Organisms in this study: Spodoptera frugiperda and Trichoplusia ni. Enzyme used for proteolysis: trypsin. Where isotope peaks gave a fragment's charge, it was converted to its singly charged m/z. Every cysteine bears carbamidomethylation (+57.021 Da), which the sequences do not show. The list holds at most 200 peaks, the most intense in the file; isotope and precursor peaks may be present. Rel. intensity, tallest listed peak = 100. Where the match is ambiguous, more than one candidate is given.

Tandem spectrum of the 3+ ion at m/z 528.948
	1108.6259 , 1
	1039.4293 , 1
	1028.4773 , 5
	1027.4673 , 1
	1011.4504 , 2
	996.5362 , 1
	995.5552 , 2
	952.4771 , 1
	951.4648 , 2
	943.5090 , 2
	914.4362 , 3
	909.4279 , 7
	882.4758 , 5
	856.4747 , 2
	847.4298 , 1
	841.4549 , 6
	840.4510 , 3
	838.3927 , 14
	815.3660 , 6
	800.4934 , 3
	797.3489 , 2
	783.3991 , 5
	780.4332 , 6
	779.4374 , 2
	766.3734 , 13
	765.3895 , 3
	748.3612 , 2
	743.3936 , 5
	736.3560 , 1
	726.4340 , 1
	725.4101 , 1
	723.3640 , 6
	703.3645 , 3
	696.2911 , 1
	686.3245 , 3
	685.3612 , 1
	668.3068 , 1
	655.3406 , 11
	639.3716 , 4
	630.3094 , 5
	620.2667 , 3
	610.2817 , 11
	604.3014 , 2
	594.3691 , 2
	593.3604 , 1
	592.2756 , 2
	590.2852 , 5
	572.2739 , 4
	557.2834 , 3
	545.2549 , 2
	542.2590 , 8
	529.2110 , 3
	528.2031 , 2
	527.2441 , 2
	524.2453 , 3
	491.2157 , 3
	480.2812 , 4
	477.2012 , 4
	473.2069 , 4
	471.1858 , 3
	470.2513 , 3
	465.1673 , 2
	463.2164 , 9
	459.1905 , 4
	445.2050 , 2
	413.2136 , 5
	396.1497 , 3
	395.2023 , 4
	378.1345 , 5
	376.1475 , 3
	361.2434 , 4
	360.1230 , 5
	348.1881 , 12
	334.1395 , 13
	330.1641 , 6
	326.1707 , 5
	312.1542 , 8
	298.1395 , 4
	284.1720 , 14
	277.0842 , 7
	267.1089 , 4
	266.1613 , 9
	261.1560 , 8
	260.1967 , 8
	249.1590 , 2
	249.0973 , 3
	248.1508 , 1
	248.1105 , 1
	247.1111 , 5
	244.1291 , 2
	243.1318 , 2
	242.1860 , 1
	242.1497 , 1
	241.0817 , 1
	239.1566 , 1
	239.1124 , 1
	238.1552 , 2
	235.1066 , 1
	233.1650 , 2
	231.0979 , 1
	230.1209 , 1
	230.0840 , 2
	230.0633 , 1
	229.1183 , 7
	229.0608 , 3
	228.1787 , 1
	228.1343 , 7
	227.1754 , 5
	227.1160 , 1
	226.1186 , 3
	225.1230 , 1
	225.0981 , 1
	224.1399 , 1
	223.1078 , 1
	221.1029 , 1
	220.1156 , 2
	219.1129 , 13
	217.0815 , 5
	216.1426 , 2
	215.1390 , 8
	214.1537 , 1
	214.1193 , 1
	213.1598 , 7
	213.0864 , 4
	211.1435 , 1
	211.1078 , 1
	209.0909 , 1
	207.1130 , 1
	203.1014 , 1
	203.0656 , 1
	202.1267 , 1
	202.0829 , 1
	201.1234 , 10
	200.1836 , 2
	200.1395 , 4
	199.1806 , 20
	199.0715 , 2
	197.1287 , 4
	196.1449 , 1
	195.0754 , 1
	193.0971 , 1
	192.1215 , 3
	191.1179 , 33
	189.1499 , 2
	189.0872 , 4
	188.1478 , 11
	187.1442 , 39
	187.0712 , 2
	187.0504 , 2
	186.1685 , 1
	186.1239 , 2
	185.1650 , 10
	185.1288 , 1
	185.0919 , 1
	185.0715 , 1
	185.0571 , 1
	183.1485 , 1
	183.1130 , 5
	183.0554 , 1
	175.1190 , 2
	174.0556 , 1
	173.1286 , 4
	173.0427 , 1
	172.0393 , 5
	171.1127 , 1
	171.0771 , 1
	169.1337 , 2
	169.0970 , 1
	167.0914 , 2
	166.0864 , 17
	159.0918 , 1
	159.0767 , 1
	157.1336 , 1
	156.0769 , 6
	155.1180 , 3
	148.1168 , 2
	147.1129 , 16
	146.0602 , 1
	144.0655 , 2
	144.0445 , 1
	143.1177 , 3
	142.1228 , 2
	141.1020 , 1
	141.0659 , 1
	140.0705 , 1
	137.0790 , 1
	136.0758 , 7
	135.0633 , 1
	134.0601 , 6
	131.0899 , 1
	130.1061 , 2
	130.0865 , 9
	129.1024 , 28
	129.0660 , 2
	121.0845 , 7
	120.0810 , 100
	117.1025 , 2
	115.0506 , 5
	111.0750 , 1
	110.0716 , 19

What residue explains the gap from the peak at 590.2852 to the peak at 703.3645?
Delta = 113.0793; match: leucine or isoleucine (L/I) (residue mass 113.0841).

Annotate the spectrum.
* 147.1129 = y1
* 284.1720 = y2
* 413.2136 = y3
* 207.1130 = y3(2+)
* 542.2590 = y4
* 655.3406 = y5
* 783.3991 = y6
* 882.4758 = y7
* 995.5552 = y8
* 1108.6259 = y9
* 247.1111 = b2
* 477.2012 = b4
* 590.2852 = b5
* 703.3645 = b6
* 129.1024 = y1-H2O
* 130.0865 = y1-NH3
* 266.1613 = y2-H2O
* 395.2023 = y3-H2O
* 524.2453 = y4-H2O
* 765.3895 = y6-H2O
* 766.3734 = y6-NH3
* 183.1130 = b2-CH4SO
* 312.1542 = b3-CH4SO
* 459.1905 = b4-H2O
* 572.2739 = b5-H2O
* 639.3716 = b6-CH4SO
* 685.3612 = b6-H2O
* 219.1129 = a2
* 360.1230 = int(M[+15.9949]ET-H2O)
* 378.1345 = int(M[+15.9949]ET)
* 396.1497 = int(EEH)
* 491.2157 = int(M[+15.9949]ETL)
* 110.0716 = Imm-H
* 111.0750 = Imm-H iso1
* 130.1061 = y1-H2O iso1
* 131.0899 = y1-NH3 iso1
* 148.1168 = y1 iso1
* 220.1156 = a2 iso1

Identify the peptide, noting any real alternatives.
1. VM[+15.9949]ETLLVQIEEHK, probability 99%

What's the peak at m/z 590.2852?
The annotation at m/z 590.2852 is b5, which stands for the first 5 residues (VMETL), charge 1+.